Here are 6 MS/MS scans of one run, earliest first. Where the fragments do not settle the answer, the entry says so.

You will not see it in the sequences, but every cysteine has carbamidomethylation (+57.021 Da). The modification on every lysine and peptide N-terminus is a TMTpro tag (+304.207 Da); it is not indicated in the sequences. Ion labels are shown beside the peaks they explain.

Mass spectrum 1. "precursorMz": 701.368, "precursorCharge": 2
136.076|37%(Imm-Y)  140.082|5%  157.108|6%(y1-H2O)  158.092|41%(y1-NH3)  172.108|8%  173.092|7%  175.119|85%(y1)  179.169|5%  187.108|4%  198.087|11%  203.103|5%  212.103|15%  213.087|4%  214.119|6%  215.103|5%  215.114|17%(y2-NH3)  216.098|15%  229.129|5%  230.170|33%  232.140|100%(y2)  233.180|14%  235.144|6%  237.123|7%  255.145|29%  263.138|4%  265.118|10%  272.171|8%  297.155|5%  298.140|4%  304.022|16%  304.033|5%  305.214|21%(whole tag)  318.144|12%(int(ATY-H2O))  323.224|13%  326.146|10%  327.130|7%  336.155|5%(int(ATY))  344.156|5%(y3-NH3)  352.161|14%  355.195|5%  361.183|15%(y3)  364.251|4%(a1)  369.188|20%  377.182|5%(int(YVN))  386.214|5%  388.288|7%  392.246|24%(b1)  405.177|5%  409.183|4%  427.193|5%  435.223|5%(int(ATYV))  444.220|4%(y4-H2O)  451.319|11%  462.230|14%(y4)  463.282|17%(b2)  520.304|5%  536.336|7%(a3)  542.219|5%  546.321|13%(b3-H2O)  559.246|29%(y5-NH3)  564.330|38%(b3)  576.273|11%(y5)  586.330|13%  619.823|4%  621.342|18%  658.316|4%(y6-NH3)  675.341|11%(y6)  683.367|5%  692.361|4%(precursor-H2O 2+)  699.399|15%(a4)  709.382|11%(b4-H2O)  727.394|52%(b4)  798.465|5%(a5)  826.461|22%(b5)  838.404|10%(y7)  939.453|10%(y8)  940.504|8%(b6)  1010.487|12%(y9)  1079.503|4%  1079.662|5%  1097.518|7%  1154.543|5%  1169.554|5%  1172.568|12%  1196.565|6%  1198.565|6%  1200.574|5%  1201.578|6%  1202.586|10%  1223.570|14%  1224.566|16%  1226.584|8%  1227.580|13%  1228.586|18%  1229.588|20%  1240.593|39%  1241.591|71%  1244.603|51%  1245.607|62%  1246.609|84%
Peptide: SATYVNTEGR, probability 99%
Order not shown by the fragments: none

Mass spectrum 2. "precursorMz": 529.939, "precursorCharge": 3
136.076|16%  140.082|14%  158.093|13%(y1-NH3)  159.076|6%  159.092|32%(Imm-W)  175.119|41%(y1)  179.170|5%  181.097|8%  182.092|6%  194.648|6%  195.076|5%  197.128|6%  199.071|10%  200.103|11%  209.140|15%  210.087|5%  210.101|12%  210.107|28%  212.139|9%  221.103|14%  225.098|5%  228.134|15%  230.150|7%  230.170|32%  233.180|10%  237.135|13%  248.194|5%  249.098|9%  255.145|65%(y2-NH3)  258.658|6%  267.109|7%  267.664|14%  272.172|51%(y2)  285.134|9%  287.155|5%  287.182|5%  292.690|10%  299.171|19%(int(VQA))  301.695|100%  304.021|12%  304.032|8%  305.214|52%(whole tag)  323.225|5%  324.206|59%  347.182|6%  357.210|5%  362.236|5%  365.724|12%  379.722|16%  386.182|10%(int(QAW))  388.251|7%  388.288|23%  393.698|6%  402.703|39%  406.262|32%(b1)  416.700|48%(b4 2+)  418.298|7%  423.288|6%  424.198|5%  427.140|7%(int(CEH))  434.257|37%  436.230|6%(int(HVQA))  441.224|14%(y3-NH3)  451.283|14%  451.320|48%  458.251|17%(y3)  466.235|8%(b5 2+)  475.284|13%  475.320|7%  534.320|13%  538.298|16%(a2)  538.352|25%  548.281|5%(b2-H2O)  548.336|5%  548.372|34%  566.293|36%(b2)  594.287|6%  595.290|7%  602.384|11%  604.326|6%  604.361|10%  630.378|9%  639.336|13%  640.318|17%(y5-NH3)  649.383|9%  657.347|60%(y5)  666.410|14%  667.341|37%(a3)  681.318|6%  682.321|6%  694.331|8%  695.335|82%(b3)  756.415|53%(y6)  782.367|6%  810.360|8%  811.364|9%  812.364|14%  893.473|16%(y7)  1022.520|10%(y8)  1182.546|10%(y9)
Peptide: TCEHVQAWPR, probability 99%
Order not shown by the fragments: Q6-A7

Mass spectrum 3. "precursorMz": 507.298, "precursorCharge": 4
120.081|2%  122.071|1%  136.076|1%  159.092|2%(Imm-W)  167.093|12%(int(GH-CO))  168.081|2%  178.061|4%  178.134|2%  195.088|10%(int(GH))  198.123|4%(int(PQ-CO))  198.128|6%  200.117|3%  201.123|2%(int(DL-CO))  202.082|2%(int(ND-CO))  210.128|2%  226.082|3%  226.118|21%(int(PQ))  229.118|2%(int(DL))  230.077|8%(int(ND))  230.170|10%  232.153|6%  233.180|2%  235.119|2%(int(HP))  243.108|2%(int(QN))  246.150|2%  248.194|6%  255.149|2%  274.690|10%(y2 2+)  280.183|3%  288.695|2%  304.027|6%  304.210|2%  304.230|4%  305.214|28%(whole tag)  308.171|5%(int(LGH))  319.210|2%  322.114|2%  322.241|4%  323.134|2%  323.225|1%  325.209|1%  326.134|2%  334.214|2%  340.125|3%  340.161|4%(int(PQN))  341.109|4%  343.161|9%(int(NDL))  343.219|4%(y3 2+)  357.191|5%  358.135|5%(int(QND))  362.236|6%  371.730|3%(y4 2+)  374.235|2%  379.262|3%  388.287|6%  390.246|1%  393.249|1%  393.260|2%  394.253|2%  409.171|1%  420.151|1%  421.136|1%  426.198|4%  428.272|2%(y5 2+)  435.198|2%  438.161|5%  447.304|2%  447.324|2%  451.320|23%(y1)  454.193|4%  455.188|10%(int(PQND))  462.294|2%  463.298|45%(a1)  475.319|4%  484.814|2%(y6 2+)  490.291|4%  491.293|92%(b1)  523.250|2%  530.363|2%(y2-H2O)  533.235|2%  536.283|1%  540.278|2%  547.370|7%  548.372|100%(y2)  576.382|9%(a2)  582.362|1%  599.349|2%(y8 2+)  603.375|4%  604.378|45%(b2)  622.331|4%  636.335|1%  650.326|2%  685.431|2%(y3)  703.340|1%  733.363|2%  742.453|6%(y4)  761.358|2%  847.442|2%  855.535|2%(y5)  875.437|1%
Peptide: WIPQNDLLGHPK, probability 35%; else WLPQNDLLGHPK, probability 30%; else WLPQNDILGHPK, probability 30%

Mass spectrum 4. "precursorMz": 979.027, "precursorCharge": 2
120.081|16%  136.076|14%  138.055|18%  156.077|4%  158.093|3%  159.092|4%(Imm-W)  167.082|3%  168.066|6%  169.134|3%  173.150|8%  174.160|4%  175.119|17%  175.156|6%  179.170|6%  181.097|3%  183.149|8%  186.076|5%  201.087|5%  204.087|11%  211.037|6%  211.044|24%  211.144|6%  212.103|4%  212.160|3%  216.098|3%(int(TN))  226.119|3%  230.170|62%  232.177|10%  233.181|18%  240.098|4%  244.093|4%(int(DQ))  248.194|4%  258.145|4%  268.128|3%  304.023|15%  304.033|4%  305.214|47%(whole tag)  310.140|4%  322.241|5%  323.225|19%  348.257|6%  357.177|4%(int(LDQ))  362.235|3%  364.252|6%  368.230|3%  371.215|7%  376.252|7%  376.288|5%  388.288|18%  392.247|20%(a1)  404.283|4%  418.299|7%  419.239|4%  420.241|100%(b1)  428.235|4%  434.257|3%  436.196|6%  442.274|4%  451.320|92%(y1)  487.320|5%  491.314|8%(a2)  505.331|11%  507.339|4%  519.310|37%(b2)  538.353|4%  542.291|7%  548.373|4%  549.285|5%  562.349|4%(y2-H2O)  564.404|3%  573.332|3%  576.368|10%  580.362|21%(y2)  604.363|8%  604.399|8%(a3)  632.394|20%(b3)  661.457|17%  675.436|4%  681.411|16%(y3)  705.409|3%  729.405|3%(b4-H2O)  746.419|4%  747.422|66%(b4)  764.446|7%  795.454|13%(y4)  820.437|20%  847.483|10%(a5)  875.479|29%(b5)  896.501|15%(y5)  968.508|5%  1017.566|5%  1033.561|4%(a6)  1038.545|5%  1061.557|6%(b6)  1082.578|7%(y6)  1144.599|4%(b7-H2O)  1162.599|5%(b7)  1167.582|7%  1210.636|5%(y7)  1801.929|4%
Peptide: DVLDQWTNTEK, probability 99%
Order not shown by the fragments: none
Probably co-isolated: SLAEDFAEQPIK, charge 2, m/z 978.55; its peaks: b2 505.331, y2 564.404, b3 576.368, y3 661.457, b4 705.409, b5 820.437, b7 1038.545, b8 1167.582

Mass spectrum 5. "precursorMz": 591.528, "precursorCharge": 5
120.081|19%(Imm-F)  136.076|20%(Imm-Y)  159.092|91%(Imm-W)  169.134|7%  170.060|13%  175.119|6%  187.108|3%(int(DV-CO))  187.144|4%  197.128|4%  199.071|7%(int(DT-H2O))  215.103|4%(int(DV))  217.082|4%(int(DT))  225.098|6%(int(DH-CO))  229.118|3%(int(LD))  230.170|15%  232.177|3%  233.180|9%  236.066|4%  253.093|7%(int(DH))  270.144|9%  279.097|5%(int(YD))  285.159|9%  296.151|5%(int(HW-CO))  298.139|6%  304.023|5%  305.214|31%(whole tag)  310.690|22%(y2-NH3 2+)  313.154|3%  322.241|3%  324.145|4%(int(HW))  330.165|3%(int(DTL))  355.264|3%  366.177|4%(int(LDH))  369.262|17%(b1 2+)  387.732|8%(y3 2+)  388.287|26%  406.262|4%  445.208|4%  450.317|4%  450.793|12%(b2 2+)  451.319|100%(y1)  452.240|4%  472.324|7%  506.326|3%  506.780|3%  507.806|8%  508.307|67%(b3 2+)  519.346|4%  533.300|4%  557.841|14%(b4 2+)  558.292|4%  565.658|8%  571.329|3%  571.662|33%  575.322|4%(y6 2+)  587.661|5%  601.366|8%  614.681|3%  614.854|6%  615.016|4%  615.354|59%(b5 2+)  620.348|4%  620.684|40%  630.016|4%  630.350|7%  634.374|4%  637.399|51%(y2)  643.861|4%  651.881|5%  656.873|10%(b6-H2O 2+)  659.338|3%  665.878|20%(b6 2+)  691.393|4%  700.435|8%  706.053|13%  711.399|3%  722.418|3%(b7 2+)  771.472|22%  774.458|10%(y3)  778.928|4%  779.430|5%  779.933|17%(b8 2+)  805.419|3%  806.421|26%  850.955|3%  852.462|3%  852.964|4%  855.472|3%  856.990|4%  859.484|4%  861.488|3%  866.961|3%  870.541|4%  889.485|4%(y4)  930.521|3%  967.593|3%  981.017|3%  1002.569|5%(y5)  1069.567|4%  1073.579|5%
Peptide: KYDVDTLDM[+15.9949]VFLDHWK, probability 90%
Order not shown by the fragments: M9-V10
Probably co-isolated: TLDGDPVAVEALLR, charge 3, m/z 591.67; its peaks: y1 175.119, y4 472.324, b2 519.346, y5 601.366, b3 634.374, b4 691.393, y6 700.435, y7 771.472, b5 806.421, y8 870.541, y9 967.593, b8 1073.579

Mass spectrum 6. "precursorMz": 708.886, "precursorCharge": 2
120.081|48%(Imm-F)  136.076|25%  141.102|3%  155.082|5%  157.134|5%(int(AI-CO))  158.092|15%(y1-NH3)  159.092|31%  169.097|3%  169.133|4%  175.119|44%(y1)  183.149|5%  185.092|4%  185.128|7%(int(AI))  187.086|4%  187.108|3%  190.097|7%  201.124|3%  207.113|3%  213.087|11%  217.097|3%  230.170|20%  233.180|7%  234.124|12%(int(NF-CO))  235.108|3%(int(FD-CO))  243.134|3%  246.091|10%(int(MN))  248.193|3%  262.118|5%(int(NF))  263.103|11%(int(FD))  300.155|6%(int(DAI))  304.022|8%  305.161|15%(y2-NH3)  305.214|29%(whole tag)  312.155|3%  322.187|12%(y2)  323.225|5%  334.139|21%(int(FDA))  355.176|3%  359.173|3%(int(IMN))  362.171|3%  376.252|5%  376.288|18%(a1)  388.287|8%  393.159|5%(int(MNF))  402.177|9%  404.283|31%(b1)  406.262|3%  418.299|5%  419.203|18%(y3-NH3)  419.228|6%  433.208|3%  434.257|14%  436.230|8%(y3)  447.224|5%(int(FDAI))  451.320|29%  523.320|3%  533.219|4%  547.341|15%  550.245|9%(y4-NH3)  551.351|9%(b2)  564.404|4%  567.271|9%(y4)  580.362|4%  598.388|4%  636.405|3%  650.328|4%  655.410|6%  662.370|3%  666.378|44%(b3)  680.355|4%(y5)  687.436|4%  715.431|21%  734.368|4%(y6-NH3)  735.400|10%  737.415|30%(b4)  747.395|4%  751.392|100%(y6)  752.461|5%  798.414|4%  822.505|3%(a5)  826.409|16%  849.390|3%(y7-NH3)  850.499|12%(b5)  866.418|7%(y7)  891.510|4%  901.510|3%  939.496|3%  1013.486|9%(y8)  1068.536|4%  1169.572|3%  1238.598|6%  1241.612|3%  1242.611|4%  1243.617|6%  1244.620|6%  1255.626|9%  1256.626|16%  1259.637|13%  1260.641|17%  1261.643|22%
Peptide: VFDAIMNFR, probability 99%
Order not shown by the fragments: none
Probably co-isolated: VFDCIEAYAPGFK, charge 3, m/z 709.05; its peaks: y1 451.320, y2 598.388, y3 655.410, y4 752.461, b4 826.409, b5 939.496, b6 1068.536

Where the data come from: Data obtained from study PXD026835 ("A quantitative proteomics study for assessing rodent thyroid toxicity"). Species: Rattus norvegicus. The sample: strain: Wistar (RjHan:WI), male; material: liver; fraction: 2. Cleaved with trypsin. Precursors were fragmented using HCD; instrument: Q Exactive HF.